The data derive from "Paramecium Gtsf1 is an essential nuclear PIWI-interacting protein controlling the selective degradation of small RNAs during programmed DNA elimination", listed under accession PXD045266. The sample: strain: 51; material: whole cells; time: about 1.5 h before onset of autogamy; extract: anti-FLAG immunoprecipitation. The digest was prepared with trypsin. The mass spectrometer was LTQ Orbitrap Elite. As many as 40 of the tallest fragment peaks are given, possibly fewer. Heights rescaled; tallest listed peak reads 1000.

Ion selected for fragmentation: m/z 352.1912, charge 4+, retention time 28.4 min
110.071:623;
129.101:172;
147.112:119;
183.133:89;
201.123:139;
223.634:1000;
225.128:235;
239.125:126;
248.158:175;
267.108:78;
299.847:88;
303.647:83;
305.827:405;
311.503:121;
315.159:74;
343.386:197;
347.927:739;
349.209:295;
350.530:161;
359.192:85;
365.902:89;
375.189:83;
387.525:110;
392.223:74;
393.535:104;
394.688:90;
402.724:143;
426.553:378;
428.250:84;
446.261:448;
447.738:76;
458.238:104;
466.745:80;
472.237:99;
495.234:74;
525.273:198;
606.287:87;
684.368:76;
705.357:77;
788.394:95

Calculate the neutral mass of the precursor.
In daltons, 1404.736, from (m/z − 1.00728) × 4.

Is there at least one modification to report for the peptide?
None.

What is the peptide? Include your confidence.
KVEHEVTHPTTK, probability 0.99

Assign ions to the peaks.
m/z 223.634: y4++
m/z 110.071: imm H
m/z 446.261: y4
m/z 426.553: y11+++
m/z 349.209: y3
m/z 525.273: y9++
m/z 248.158: y2
m/z 129.101: y1-H2O
m/z 201.123: internal-VT
m/z 239.125: b4-NH3++
m/z 147.112: y1
m/z 393.535: y10+++
m/z 472.237: b8-NH3++
m/z 606.287: b5-NH3
m/z 428.250: y4-H2O
m/z 303.647: b5-NH3++
m/z 267.108: internal-EH
m/z 705.357: b6-NH3
m/z 684.368: y6
m/z 447.738: y8-H2O++
m/z 392.223: y7++